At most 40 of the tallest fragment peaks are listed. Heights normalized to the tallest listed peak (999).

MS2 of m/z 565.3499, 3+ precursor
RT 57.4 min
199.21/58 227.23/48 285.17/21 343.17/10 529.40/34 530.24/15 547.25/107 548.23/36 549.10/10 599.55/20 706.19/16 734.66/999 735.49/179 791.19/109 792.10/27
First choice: LLGNVLVIILASHFGK
Match confidence: strong, 90%
PTMs: none
Elemental formula: C81H136N20O19
Monoisotopic mass: 1693.0291 Da
Error: -0.7 ppm
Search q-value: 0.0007
Organism: Equus caballus
Neutral mass: 1693.028 Da
Order not shown by the fragments: G3-K16
Peak assignments: 734.66 -> y14²⁺, 791.19 -> y15²⁺, 227.23 -> b2, 199.21 -> a2

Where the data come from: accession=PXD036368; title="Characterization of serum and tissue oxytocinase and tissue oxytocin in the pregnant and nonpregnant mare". Biological source: Equus caballus. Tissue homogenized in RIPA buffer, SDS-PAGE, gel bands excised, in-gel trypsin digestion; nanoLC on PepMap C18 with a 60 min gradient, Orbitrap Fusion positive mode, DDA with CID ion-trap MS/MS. Digestion of the proteins employed trypsin. Measured on Orbitrap Fusion. MS2 resolution: low (0.5 m/z tolerance).